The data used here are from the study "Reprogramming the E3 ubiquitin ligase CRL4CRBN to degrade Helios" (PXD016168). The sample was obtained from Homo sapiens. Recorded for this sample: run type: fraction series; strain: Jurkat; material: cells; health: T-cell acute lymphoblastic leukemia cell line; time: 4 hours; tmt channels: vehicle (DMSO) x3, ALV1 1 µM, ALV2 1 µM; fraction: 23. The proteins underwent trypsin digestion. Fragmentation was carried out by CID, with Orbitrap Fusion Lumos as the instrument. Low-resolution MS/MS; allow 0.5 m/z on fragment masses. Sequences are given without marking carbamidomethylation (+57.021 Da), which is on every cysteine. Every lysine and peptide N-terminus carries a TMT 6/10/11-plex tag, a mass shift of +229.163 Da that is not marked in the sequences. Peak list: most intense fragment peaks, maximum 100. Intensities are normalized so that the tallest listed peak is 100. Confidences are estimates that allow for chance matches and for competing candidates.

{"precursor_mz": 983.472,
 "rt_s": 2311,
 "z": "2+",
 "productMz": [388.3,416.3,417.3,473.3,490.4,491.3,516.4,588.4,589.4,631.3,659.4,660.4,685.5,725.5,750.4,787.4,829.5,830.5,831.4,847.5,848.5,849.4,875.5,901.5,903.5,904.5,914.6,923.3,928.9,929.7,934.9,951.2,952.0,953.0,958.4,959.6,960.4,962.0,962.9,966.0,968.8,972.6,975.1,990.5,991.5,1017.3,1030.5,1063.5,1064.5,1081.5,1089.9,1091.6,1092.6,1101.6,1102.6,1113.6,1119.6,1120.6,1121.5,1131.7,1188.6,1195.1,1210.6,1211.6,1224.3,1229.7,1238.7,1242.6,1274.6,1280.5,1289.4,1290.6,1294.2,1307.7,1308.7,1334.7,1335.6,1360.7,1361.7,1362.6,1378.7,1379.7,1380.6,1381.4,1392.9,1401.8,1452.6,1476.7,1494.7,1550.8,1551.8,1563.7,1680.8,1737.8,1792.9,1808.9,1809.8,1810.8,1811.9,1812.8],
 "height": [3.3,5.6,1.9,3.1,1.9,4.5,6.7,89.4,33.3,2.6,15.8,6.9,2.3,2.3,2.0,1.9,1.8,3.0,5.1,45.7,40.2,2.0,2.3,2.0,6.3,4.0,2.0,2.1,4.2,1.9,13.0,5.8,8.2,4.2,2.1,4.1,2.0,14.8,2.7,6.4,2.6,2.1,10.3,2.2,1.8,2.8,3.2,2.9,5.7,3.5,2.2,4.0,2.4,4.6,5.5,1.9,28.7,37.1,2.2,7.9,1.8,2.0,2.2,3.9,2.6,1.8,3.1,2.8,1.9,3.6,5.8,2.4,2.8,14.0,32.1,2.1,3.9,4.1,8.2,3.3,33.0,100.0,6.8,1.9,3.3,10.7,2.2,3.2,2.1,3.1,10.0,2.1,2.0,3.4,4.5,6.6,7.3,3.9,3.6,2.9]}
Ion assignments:
m/z 491.3: y4
m/z 750.4: y7 +GTT
m/z 847.5: y8 +P
m/z 1063.5: y10 +SE
m/z 1210.6: y11 +F
m/z 1307.7: y12 +P
m/z 1378.7: y13 +A
m/z 1550.8: y15 +GD
m/z 416.3: b2 +GE
m/z 588.4: b4 +GD
m/z 659.4: b5 +A
m/z 903.5: b7 +PF
m/z 990.5: b8 +S
m/z 1119.6: b9 +E
m/z 830.5: y8-NH3
m/z 958.4: y9-H2O
m/z 959.6: y9-NH3
m/z 1360.7: y13-H2O
m/z 1361.7: y13-NH3
m/z 1476.7: y14-NH3
m/z 972.6: b8-H2O
m/z 1101.6: b9-H2O
m/z 388.3: a2
m/z 631.3: a5
m/z 875.5: a7
m/z 417.3: b2 M+1
m/z 589.4: b4 M+1
m/z 660.4: b5 M+1
m/z 904.5: b7 M+1
m/z 991.5: b8 M+1
m/z 1362.6: y13-NH3 M+1
Leading candidate: GEGDAPFSEPGTTSTQR
Confidence: 0.99
Modifications: only the fixed ones; Calculated monoisotopic mass: 1964.9279 Da; Explained intensity: 42%; Cleavages seen: 9 of 16; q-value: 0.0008; Protein: Serine/arginine repetitive matrix protein 2 (SRRM2, Q9UQ35); Position in protein: 304-320; Observed mass: 1964.929 Da